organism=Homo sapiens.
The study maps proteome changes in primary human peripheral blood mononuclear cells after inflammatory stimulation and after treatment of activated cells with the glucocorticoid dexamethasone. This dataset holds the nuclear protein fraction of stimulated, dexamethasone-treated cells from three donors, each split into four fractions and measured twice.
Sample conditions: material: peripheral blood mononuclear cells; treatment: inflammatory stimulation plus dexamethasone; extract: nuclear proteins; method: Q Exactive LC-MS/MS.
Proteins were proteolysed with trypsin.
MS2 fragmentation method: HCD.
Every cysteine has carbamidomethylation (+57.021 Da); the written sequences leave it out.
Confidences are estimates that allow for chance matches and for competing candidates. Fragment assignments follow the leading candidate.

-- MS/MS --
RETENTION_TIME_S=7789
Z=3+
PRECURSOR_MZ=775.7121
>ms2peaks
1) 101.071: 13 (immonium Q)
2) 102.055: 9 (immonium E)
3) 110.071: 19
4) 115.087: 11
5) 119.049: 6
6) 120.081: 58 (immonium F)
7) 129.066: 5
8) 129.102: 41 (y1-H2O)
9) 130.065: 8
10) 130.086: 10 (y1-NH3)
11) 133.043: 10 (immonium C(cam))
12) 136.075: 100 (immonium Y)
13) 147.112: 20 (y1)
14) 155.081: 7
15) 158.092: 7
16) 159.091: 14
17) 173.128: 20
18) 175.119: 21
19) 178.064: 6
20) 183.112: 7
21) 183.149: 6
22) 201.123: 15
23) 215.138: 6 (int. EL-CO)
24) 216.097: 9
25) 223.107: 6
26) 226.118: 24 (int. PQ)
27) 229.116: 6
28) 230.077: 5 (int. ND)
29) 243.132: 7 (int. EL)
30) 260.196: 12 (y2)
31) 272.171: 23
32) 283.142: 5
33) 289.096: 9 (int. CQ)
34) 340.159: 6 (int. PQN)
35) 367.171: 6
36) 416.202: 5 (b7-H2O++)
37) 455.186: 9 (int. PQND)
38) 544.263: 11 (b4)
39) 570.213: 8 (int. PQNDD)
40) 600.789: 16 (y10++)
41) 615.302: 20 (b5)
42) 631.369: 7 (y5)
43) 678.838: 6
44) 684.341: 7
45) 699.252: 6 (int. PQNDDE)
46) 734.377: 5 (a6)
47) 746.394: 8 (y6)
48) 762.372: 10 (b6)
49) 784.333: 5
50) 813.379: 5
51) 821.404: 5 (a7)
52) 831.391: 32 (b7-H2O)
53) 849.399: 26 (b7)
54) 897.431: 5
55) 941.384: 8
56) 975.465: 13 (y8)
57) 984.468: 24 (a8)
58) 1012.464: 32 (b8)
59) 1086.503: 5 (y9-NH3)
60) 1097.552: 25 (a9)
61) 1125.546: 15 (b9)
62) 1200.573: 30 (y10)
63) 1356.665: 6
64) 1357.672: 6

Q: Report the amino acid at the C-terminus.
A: K, that is, lysine.

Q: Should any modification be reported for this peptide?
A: No modifications to list.

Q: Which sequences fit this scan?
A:
  RCQVAFSYLPQNDDELELK - 0.99